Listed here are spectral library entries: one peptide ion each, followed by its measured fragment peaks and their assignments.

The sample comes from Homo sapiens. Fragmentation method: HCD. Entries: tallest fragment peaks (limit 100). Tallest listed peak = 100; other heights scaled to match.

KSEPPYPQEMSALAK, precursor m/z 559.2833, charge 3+
110.072	5	?
115.086	10	?
119.049	3	?
120.081	7	?
120.778	3	?
126.055	3	?
129.103	41	y1-H2O
130.050	3	?
130.086	10	y1-NH3
133.061	4	?
134.994	4	?
136.076	57	Imm-Y
143.118	4	?
147.113	20	y1
171.076	4	?
173.129	5	?
175.119	6	?
185.165	7	?
189.087	7	internal-SE-CO
198.124	6	b2-H2O
200.140	3	y2-H2O
201.123	5	y2-NH3
215.139	7	?
217.084	6	internal-SE
218.150	9	y2
226.119	55	internal-PQ
227.085	4	?
227.176	6	?
233.130	5	internal-PY-CO
243.134	11	?
249.159	5	?
257.120	4	?
260.198	7	?
261.125	6	internal-PY
284.009	5	?
332.109	6	?
345.177	11	b3
347.229	9	?
355.160	19	internal-PQE
358.176	7	internal-PPY
396.443	4	?
438.750	5	?
441.252	7	?
442.229	36	b4
476.250	6	?
477.247	6	?
487.753	29	y9++
489.301	10	y5
539.285	28	b5
620.345	33	y6
655.285	5	?
666.329	8	?
666.839	6	?
674.360	6	?
684.339	33	b6-H2O
702.347	100	b6
749.385	72	y7
763.410	25	?
799.852	6	?
860.426	16	y8-NH3
877.449	11	y8
974.498	44	y9
Confidence: 0.99

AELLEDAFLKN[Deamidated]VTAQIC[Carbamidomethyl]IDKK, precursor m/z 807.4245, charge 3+
173.092	51	a2
175.118	7	?
197.128	5	?
199.180	20	internal-LL-CO
201.086	100	b2
201.123	3	internal-VT
210.025	6	?
212.103	9	?
215.139	11	internal-EL-CO
226.118	6	?
227.174	15	internal-LL
242.186	6	internal-LK
243.132	9	internal-EL
244.129	8	internal-KN[Deamidated]
274.121	5	internal-IC[Carbamidomethyl]
275.207	33	y2
286.176	8	a3
310.176	7	?
314.170	62	b3
316.114	5	internal-EDA
316.148	3	internal-N[Deamidated]VT
328.185	5	?
334.139	8	internal-DAF
357.215	3	?
358.161	6	internal-LED
389.148	3	internal-C[Carbamidomethyl]ID
390.235	9	y3
399.259	5	a4
409.244	7	b4-H2O
427.254	10	b4
429.197	5	internal-LEDA
444.242	6	y7-NH3++
447.226	3	?
488.265	6	y8++
503.318	5	y4
542.283	8	?
548.274	3	?
556.295	3	b5
576.266	8	?
589.348	3	?
623.329	6	b11++
645.331	3	y5-H2O
659.351	6	?
662.333	7	?
663.346	28	y5
689.350	3	?
690.351	3	?
709.888	9	y12++
740.735	3	y19+++
741.402	7	?
742.356	3	b7
766.431	12	y13++
767.419	2	?
776.435	19	y6
799.407	2	?
801.385	3	?
802.427	6	?
819.393	6	?
830.426	13	?
839.960	17	y14++
875.477	13	y15++
887.455	24	y7-NH3
889.443	3	?
890.447	3	?
903.485	5	?
904.489	16	y7
918.455	7	?
924.483	7	y16-NH3++
932.484	6	?
932.989	27	y16++
958.488	15	y8-NH3
975.530	29	y8
988.514	14	y17-H2O++
989.002	15	y17-NH3++
997.513	55	y17++
1001.498	5	?
1002.505	6	b9
1009.485	12	?
1031.538	5	?
1045.053	3	y18-H2O++
1045.547	9	y18-NH3++
1054.057	52	y18++
1076.571	31	y9
1090.549	6	?
1102.094	3	y19-NH3++
1110.597	33	y19++
1144.600	6	?
1172.570	9	?
1175.635	15	y10
1176.120	3	?
1245.650	14	b11
1246.637	6	?
1287.622	3	?
1290.668	28	y11
1344.703	5	b12
1418.766	14	y12
1434.700	5	?
1445.757	2	b13
1531.852	7	y13
1720.827	3	?
Confidence: 0.99

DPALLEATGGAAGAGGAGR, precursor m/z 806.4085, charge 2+
125.071	1	?
141.102	6	internal-PA-CO
155.082	1	?
157.134	1	?
158.093	3	y1-NH3
169.097	19	internal-PA
175.119	5	y1
178.098	2	?
185.092	7	a2
186.124	1	?
195.076	2	b2-H2O
196.061	2	?
199.181	5	internal-LL-CO
213.087	22	b2
224.103	5	?
227.176	5	internal-LL
232.140	6	y2
243.134	3	internal-LE
249.086	1	?
254.187	1	?
256.130	5	a3
266.114	21	b3-H2O
282.181	28	internal-PAL
284.124	100	b3
286.151	1	y3-NH3
303.177	1	y3
314.174	1	internal-LEA
342.202	4	?
352.188	6	?
356.217	1	internal-LLE
358.162	1	?
360.198	5	y4
365.220	1	?
367.270	6	?
369.212	13	a4
379.199	4	b4-H2O
380.195	1	?
395.158	2	?
395.266	6	internal-PALL
397.208	50	b4
400.194	1	y5-NH3
417.222	16	y5
423.223	2	?
424.186	1	?
427.250	1	?
429.197	1	?
465.270	3	?
471.248	3	?
478.304	2	?
481.228	2	?
482.298	5	a5
488.260	9	y6
492.280	3	b5-H2O
496.315	1	?
506.296	1	?
510.217	1	?
510.293	33	b5
524.310	9	internal-PALLE
526.251	4	?
528.250	3	y7-NH3
545.200	1	?
545.280	30	y7
595.345	4	internal-PALLEA
597.289	2	?
598.302	1	?
599.292	1	y8-NH3
616.316	24	y8
639.335	25	b6
665.354	2	?
678.384	1	?
687.352	13	y9
694.354	4	?
710.374	14	b7
744.375	30	y10
784.380	1	?
793.415	3	b8-H2O
801.396	68	y11
811.420	5	b8
850.425	1	b9-H2O
858.412	4	?
884.436	2	y12-H2O
885.426	1	?
902.444	57	y12
925.464	1	b10
955.469	6	y13-H2O
973.481	52	y13
1067.526	1	?
1084.511	12	y14-H2O
1102.523	53	y14
1104.513	6	?
1197.603	5	y15-H2O
1215.609	35	y15
1217.602	5	?
1287.034	1	?
1328.706	6	?
Confidence: 0.99